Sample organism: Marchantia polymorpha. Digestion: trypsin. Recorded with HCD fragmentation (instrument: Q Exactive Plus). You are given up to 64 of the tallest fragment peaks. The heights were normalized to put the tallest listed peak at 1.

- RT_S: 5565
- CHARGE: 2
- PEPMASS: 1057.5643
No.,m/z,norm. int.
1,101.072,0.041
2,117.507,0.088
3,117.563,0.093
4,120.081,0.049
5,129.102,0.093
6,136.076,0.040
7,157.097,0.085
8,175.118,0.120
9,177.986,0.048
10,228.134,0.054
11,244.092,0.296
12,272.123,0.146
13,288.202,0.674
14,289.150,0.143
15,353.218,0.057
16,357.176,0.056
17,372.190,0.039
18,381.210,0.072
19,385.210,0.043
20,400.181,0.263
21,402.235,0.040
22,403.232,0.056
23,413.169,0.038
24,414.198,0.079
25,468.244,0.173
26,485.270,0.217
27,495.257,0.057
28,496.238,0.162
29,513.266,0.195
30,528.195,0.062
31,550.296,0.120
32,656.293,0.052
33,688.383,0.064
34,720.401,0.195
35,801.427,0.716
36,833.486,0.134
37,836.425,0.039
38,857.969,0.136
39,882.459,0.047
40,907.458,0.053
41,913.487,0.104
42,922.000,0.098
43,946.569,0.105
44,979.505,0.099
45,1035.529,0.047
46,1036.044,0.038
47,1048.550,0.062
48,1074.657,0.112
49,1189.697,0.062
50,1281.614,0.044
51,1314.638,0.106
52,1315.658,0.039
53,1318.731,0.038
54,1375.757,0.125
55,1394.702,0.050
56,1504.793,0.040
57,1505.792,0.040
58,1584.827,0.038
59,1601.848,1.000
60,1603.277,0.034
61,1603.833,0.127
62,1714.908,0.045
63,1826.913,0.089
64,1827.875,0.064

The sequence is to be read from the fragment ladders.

The neutral mass is 2113.114 Da for the 2+ precursor at m/z 1057.5643.

Reading the y ions from the C-terminus, with water plus a proton (19.018) as the start:
y1 175.118: +156.100 = R
y2 288.202: +113.084 = L/I
y3 403.232: +115.030 = D
y4 550.296: +147.064 = F
y6 720.401: +170.105 = a gap (could be A + V, or G + L/I, in either order)
y7 833.486: +113.085 = L/I
y8 946.569: +113.083 = L/I
y9 1074.657: +128.088 = K
y10 1189.697: +115.040 = D
y11 1318.731: +129.034 = E
y12 1375.757: +57.026 = G
y13 1504.793: +129.036 = E
y14 1601.848: +97.055 = P
Subtract the last y ion from the whole peptide (MH+): 512.27 = an unread stretch

In the b series, reading runs from the N-terminus and begins at a proton (1.007):
b? 157.097: +156.090 = a gap (could be R, or G + V, in either order)
b? 272.123: +115.026 = D
b? 400.181: +128.058 = Q
b? 513.266: +113.085 = L/I
b? 1281.614: +768.348 = an unread stretch
b? 1394.702: +113.088 = L/I
b? 1826.913: +432.211 = an unread stretch
MH+ - H2O - last b ion: 269.20 = a gap (could be L/I + R, in either order)

So far the sequence reads (156.090 Da)DQLPEGEDKLL(170.105 Da)FDLR, with masses in place of the unread parts. I and L are not distinguished.

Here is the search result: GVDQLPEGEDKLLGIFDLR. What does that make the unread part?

156.090 Da is GV, whose residues add up to 156.090.
170.105 Da is GI, whose residues add up to 170.106.
Total: 2113.106 Da calculated, 2113.114 Da from the precursor.

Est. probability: 0.99
Identified fragments: 101.072 -> Q immonium | 120.081 -> F immonium | 129.102 -> a2 | 157.097 -> b2 | 175.118 -> y1 | 244.092 -> DQ internal | 272.123 -> b3 | 288.202 -> y2 | 357.176 -> DQL internal | 400.181 -> b4 | 403.232 -> y3 | 468.244 -> QLPE internal | 485.270 -> a5 | 495.257 -> b5-H2O | 496.238 -> b5-NH3 | 513.266 -> b5 | 528.195 -> PEGED internal | 550.296 -> y4 | 688.383 -> y12^2 | 720.401 -> y6 | 801.427 -> y14^2 | 833.486 -> y7 | 857.969 -> y15^2 | 913.487 -> y16-NH3^2 | 922.000 -> y16^2 | 946.569 -> y8 | 979.505 -> y17^2 | 1048.550 -> precursor-H2O^2 | 1074.657 -> y9 | 1189.697 -> y10 | 1281.614 -> b12 | 1318.731 -> y11 | 1375.757 -> y12 | 1394.702 -> b13 | 1504.793 -> y13 | 1505.792 -> y13+i | 1584.827 -> y14-NH3 | 1601.848 -> y14 | 1826.913 -> b17